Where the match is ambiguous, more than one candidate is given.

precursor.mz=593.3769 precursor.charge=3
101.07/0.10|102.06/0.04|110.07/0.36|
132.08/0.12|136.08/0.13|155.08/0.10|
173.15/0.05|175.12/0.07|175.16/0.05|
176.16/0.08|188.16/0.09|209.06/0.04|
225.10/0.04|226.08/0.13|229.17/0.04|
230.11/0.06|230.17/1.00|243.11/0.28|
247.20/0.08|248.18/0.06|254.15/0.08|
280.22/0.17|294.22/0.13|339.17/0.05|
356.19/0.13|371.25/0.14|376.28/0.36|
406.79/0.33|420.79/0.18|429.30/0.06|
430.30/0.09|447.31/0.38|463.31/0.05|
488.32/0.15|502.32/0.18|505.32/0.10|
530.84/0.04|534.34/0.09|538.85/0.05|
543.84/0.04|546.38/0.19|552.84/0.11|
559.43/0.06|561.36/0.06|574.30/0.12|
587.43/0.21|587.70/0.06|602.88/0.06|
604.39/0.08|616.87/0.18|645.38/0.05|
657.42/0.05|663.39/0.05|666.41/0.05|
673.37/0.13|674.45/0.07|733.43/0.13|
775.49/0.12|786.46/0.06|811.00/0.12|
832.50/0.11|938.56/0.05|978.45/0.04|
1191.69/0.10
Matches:
1) (tmt)-K(tmt)PGVYTQVAK(tmt) - confident, 99%
Calculated mass: 1777.1070 Da
Error: +1.0 ppm
Explained intensity: 50%
Measured neutral mass: 1777.109 Da
Peak assignments: cleaved tag at 230.17 | y2 at 447.31 | y1 at 376.28 | b1 at 587.43 | y3 at 546.38 | b5 2+ at 502.32 | b4 2+ at 420.79 | b7 2+ at 616.87 | b3 2+ at 371.25 | Y immonium at 136.08 | b1 2+ at 294.22 | y5 at 775.49 | b6 2+ at 552.84 | Q immonium at 101.07 | y9 at 1191.69 | int. PGV at 254.15 | y2-H2O at 429.30 | a1 at 559.43 | p-NH3 3+ at 587.70 | y6 at 938.56 | y4-NH3 at 657.42 | b8 2+ at 666.41 | b6-H2O 2+ at 543.84

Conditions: Species: Canis lupus familiaris. Experimental condition: material: blood plasma. Protease: trypsin. Mass spectrometer: Q Exactive Plus.